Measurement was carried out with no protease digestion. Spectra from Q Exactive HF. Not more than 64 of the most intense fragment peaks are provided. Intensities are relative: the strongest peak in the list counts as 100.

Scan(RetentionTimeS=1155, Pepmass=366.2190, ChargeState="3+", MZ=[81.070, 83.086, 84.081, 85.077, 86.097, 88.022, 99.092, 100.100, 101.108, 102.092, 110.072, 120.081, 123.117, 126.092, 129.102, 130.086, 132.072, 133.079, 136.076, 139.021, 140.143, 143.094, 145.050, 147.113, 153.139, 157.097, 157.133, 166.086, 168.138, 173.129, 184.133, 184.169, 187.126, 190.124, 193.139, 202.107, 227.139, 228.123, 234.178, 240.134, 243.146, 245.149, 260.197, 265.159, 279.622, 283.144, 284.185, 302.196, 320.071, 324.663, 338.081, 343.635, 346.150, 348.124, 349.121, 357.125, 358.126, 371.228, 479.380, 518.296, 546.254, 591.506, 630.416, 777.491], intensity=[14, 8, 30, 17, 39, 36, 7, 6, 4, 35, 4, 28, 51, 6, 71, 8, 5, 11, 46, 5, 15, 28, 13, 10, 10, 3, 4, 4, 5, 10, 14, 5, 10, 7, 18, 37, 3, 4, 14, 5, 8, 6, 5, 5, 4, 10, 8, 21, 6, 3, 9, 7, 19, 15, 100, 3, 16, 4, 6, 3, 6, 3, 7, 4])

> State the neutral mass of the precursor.
1095.635 Da, where the mass equals 3 times (m/z − 1.00728).

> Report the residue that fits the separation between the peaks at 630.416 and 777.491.
Taking the difference yields 147.075, in agreement with phenylalanine (F), residue mass 147.068.

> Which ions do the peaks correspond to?
y1 +K 147.11, y2 +L 260.20, y5 +EKI 630.42, y6 +F 777.49, b2 +GV 157.10, y1-NH3 130.09, a2 129.10, internal-EKI 371.23, internal-FEKI 518.30, imm(K-NH3) 84.08, imm(L/I) 86.10, imm(K) 101.11, imm(F) 120.08, imm(Y) 136.08

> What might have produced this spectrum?
  GVYFEKILK	fairly confident

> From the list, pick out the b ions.
b2.

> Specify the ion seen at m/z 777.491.
The ion y6 gives the peak at m/z 777.491; it corresponds to the last 6 residues (FEKILK), charge 1+.

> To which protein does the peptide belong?
UDP-N-acetylglucosamine transporter (SLC35A3, Q9Y2D2), residues 190 to 198; number of other genes with the same peptide: 1.